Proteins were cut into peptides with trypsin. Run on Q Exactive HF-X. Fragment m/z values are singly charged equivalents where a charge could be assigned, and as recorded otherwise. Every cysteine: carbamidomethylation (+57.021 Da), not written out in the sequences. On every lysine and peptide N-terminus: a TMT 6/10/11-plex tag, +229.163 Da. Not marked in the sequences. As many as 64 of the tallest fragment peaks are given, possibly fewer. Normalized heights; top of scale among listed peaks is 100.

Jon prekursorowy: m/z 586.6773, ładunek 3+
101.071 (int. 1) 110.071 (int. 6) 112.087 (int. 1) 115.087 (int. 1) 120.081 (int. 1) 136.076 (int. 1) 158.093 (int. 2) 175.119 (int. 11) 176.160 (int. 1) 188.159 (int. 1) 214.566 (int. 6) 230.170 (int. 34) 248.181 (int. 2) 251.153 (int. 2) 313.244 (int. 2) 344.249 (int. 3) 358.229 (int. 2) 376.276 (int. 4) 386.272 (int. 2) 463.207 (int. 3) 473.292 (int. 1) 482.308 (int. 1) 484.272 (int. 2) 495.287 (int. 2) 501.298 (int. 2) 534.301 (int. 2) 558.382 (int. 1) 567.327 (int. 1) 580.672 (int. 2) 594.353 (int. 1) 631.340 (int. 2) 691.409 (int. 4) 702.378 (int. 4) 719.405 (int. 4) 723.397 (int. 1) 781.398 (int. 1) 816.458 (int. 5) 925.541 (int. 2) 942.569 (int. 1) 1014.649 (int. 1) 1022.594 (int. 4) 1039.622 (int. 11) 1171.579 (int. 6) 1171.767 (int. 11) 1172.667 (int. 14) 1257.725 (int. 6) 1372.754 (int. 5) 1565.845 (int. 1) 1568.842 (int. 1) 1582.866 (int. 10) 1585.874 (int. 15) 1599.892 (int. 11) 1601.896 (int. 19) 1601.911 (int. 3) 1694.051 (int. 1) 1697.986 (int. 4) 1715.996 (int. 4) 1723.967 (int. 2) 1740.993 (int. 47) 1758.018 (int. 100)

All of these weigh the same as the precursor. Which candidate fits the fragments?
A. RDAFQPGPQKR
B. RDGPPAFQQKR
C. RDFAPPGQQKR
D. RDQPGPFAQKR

C, that is, RDFAPPGQQKR. Matches among the b and y ions: 8 for A, 6 for B, 10 for C and 6 for D.

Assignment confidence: 0.99
Peak assignments:
mz,ion
1758.018,precursor
230.170,intact tag
1039.622,y_7
175.119,y_1
1257.725,y_9
816.458,b_5
1372.754,y_10
691.409,a_4
1022.594,y_7-17
719.405,b_4
702.378,b_4-17
925.541,y_6-17
158.093,y_1-17
251.153,b_2^2
386.272,b_1
501.298,b_2
580.672,precursor-18^3
484.272,b_2-17
631.340,b_3-17
101.071,imm. Q
120.081,imm. F
112.087,imm. R-17
942.569,y_6